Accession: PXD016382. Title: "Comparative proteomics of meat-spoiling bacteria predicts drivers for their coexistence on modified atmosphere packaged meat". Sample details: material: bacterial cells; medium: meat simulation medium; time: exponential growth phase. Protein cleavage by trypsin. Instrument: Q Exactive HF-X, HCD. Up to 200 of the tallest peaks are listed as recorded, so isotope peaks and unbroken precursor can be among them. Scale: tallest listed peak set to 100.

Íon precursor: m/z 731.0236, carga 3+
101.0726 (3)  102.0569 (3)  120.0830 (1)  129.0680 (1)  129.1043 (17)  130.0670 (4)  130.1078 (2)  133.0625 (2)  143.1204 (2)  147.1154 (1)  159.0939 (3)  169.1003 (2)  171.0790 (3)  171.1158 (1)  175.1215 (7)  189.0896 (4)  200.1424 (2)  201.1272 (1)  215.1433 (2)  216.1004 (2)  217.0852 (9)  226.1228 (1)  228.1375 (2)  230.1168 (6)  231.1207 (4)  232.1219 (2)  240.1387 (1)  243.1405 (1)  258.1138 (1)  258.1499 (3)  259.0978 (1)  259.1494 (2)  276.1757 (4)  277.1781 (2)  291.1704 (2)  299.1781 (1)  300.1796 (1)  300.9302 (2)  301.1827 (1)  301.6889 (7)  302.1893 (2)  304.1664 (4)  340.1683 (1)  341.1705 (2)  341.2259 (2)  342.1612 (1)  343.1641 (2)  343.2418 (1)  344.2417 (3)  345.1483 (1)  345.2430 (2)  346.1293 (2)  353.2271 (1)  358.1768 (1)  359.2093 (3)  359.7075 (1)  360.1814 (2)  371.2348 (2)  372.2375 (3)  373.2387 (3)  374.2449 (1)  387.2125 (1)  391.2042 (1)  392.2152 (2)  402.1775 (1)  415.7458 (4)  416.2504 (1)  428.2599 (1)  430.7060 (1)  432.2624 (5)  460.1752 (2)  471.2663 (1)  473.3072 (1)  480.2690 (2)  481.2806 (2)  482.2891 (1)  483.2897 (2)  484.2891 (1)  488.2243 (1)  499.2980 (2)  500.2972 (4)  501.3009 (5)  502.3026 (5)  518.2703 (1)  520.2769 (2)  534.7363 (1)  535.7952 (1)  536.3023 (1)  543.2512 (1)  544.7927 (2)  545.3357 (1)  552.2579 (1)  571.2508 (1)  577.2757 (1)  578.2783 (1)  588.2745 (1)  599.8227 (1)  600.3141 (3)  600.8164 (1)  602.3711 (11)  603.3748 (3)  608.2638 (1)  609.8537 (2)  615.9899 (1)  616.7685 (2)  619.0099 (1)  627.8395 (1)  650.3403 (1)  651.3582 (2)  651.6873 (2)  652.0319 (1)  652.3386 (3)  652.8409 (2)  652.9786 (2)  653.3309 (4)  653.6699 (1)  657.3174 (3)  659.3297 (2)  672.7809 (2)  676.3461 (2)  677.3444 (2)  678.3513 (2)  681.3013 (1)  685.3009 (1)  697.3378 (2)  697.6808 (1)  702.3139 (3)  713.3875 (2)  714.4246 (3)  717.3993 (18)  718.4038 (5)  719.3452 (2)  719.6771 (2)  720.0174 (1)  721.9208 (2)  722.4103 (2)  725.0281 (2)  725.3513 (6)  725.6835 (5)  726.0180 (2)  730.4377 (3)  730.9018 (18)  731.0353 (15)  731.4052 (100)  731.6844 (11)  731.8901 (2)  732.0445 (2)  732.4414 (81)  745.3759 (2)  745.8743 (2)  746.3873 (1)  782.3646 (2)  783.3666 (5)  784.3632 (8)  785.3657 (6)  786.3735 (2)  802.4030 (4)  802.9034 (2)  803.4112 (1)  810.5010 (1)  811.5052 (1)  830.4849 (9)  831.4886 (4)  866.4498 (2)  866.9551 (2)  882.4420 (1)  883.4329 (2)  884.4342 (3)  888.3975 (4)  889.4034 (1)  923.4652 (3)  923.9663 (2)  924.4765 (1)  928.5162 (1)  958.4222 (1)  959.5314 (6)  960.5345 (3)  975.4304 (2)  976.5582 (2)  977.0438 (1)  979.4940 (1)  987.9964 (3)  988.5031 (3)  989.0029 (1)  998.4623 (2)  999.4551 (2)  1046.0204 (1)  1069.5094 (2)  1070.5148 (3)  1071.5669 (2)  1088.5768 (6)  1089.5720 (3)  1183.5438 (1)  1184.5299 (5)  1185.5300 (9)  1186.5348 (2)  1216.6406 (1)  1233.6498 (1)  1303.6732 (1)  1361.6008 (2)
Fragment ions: y1 +R = 175.12; y2 +E = 304.17; y3 +K = 432.26; y5 +GI = 602.37; y5^2 = 301.69; y6 +D = 717.40; y7 +I = 830.48; y7^2 = 415.75; y8 +E = 959.53; y8^2 = 480.27; y9 +E = 1088.58; y9^2 = 544.79; y10 +Q = 1216.64; y11 +S = 1303.67; y11^2 = 652.34; y12^2 +W = 745.38; y13^2 +N = 802.40; y14^2 +K = 866.45; y15^2 +N = 923.47; y16^2 +E = 988.00; y17^3 +D = 697.34; b2 +TD = 217.09; b3 +E = 346.13; b4 +N = 460.18; b5 +K = 588.27; b6 +N = 702.31; b7 +W = 888.40; b8 +S = 975.43; b8^2 = 488.22; b10^2 +QE = 616.77; y8-H2O^2 = 471.27; b10-NH3^2 = 608.26; b11-NH3^2 = 672.78; a2 = 189.09; parent-NH3^3 = 725.35; GI-CO internal = 143.12; GI internal = 171.12; SQ internal = 216.10; QE-CO internal = 230.12; KE-H2O internal = 240.14; QE internal = 258.11; KE internal = 258.15; EE internal = 259.10; SQE internal = 345.15; IKE internal = 371.23; GIKE internal = 428.26; immonium Q = 101.07; immonium E = 102.06; immonium W = 159.09; y5^2 13C = 302.19; y7^2 13C = 416.25; y5 13C = 603.37; y11^2 13C = 652.84; y6 13C = 718.40; parent-NH3^3 13C = 725.68; parent-NH3^3 13C2 = 726.02; y12^2 13C = 745.87; y13^2 13C = 802.90; y13^2 13C2 = 803.41; y7 13C = 831.49; y14^2 13C = 866.96; b7 13C = 889.40; y15^2 13C = 923.97; y8 13C = 960.53; y16^2 13C = 988.50; y16^2 13C2 = 989.00; y9 13C = 1089.57
Interpretation: TDENKNWSQEEIDGIKER
Reliability: near certain, 99%
Monoisotopic mass: 2190.0189 Da; Precursor error: +13.7 ppm; Explained intensity: 31%; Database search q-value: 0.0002; Neutral mass: 2190.049 Da; Order not shown by the fragments: G14-I15